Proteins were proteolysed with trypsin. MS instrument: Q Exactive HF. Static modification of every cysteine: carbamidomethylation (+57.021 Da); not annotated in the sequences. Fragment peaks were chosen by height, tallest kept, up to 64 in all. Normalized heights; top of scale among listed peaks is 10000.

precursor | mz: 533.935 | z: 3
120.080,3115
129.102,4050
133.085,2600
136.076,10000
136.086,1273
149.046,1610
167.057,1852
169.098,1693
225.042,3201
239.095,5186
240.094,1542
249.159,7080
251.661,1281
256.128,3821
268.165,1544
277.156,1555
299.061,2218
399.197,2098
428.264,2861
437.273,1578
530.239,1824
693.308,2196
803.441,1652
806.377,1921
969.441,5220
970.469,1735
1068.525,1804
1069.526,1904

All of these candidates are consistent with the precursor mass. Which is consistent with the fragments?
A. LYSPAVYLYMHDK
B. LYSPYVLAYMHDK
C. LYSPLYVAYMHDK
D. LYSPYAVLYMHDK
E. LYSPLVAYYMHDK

Candidate A. The b and y ion matches total 7 for A, 4 for B, 4 for C, 5 for D and 4 for E.

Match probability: 99%
Fragment matches:
  399.197 y3
  530.239 y4
  693.308 y5
  806.377 y6
  969.441 y7
  1068.525 y8
  277.156 b2
  129.102 y1-H2O
  249.159 a2
  169.098 int. PA
  256.128 int. SPA
  268.165 int. PAV
  136.076 immonium Y
  1069.526 y8 iso1